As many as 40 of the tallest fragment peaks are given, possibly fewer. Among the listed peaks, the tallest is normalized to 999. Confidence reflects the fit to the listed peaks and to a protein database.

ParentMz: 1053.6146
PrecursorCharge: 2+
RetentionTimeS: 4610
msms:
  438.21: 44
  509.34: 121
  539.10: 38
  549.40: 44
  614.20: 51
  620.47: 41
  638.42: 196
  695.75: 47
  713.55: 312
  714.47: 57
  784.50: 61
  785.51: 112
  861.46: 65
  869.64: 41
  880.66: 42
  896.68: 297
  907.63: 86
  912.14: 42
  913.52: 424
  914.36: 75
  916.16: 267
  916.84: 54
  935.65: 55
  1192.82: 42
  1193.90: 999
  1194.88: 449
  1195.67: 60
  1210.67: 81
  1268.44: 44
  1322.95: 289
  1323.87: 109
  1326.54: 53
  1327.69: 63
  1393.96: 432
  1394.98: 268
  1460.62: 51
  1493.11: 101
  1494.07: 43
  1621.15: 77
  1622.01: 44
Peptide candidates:
1. FQPIQVAEPSIPLAIEILK, good, 90%
Modified residues: none
Chemical formula: C100H164N22O27
Backbone bonds with an ion: 7 of 18
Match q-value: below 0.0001
Annotated peaks: 713.55: b6, 714.47: b6 iso1, 784.50: b7, 896.68: y8, 913.52: b8, 914.36: b8 iso1, 916.16: y17++, 1192.82: b11-H2O, 1193.90: y11, 1194.88: y11 iso1, 1210.67: b11, 1322.95: y12, 1323.87: y12 iso1, 1393.96: y13, 1394.98: y13 iso1, 1493.11: y14, 1494.07: y14 iso1, 1621.15: y15, 1622.01: y15 iso1

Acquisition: The sample analysed here came from Cutibacterium granulosum DSM 20700. Proteolytic enzyme: trypsin. Acquisition details: instrument Orbitrap Fusion Lumos, fragmentation CID. MS2 resolution: low (0.5 m/z tolerance).